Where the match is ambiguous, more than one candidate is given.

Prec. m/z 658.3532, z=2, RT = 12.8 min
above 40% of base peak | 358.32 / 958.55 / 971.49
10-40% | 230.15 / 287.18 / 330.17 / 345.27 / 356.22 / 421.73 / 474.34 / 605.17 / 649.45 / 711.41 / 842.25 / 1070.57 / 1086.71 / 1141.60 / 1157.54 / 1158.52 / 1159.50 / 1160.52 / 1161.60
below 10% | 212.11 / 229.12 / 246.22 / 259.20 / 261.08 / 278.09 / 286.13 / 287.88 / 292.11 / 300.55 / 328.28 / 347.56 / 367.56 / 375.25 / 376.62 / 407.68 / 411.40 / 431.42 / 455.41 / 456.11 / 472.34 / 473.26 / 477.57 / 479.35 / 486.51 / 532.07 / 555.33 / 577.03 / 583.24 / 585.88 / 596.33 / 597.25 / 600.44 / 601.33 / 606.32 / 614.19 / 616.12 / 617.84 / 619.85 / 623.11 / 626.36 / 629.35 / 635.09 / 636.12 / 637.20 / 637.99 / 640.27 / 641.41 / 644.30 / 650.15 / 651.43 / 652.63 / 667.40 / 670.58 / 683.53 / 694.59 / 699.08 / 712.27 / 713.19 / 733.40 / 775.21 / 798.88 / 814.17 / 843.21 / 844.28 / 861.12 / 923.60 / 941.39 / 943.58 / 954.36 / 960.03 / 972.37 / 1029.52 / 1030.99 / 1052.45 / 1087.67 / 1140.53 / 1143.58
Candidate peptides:
* [TMT6plex]-GAPQQMEVAR 99%
Molecular formula: C52[13C]4H95N16[15N]O17S | Error: +0.1 ppm | Matched intensity: 50% | Cleavages seen: 9 of 9 | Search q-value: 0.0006 | From protein: Far upstream element (FUSE) binding protein 3 (Fubp3, Q3TIX6) | Location: 409-418 | Precursor neutral mass: 1314.692 Da | Order not fixed by the main ion series: none
Fragment annotation: 958.55 is y8 | 971.49 is b7 | 358.32 is b2 | 711.41 is b5 | 330.17 is a2 | 1141.60 is b9 | 1070.57 is b8 | 345.27 is y3 | 649.45 is precursor-H2O^2 | 287.18 is b1 | 474.34 is y4 | 733.40 is y6 | 583.24 is b4 | 650.15 is precursor-NH3^2 | 1029.52 is y9 | 229.12 is y2-NH3 | 555.33 is a4 | 259.20 is a1 | 246.22 is y2 | 328.28 is y3-NH3 | 455.41 is b3 | 712.27 is b5 iso1 | 972.37 is b7 iso1

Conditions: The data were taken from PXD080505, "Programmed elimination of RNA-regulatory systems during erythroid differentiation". The study's record names Homo sapiens and Mus musculus. Sample details: material: sorted blood reticulocytes; method: TMT multiplexed, SPS-MS3 with FAIMS; fraction: BPRP fraction 08. Digestion was done with trypsin. MS2 fragmentation method: CID. Low-resolution MS/MS; allow 0.5 m/z on fragment masses.